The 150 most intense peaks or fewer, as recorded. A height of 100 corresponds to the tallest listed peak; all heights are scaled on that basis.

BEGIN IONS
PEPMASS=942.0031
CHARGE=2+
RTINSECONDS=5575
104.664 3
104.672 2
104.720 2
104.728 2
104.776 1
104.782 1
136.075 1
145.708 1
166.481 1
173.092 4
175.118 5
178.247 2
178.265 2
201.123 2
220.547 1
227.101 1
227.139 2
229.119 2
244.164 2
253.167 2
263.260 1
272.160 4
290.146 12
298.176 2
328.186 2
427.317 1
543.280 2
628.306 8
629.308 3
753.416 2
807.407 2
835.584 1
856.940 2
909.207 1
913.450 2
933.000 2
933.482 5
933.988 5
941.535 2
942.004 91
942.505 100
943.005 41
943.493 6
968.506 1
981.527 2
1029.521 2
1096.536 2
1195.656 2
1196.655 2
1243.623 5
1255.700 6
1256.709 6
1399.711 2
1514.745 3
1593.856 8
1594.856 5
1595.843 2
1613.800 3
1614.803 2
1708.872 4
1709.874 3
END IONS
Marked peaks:
- 175.118: y1 +R
- 290.146: y2 +D
- 1029.521: y9
- 1255.700: y11 +LL
- 1613.800: y14 +NED
- 807.407: y14(2+)
- 628.306: b5
- 968.506: b8 +LLN
- 1195.656: b10 +LN
- 1593.856: b14
- 1708.872: b15 +D
- 253.167: b2-17
- 933.000: p-18(2+)
- 933.482: p-17(2+)
- 942.004: p(2+)
- 201.123: int(DL-28)
- 229.119: int(DL)
- 629.308: b5 13C
- 933.988: p-17(2+) 13C
- 942.505: p(2+) 13C
- 943.005: p(2+) 13C2
- 1196.655: b10 13C
- 1256.709: y11 13C
- 1594.856: b14 13C
- 1614.803: y14 13C
- 1709.874: b15 13C
Top candidate: IRNEDLLNLNVALDDR (0.90)
PTMs: none
Formula: C79H135N25O28
Matched intensity: 82%
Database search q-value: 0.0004

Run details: Conditions of this sample: organism: Saccharomyces cerevisiae. The digest was prepared with trypsin. Fragmented by HCD.